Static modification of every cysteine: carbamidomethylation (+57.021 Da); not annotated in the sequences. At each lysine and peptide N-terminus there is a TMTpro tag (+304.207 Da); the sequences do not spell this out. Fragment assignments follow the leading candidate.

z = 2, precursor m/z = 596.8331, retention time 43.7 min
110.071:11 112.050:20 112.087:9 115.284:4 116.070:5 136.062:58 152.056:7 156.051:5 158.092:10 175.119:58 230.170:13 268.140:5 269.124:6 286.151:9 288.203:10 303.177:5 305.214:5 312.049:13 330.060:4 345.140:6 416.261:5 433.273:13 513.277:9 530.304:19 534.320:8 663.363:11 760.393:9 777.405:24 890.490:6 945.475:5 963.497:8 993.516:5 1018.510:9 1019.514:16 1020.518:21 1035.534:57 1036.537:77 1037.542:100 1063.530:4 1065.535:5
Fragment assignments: R-NH3 immonium (112.087), y1-NH3 (158.092), y1 (175.119), y2-NH3 (286.151), y2 (303.177), whole tag (305.214), int(TEN) (345.140), y3 (416.261), b1 (433.273), y4-NH3 (513.277), y4 (530.304), b2 (534.320), b3 (663.363), y6 (760.393), b4 (777.405), b5 (890.490)
Top hit: QTENLQR (prob. 99%)
Modifications: only the fixed ones; Order not fixed by the main ion series: none

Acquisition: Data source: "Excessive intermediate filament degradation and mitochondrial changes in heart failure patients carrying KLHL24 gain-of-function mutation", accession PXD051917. The sample analysed here came from Homo sapiens. The sample was digested using trypsin. Spectra from Orbitrap Exploris 480, fragmentation method HCD.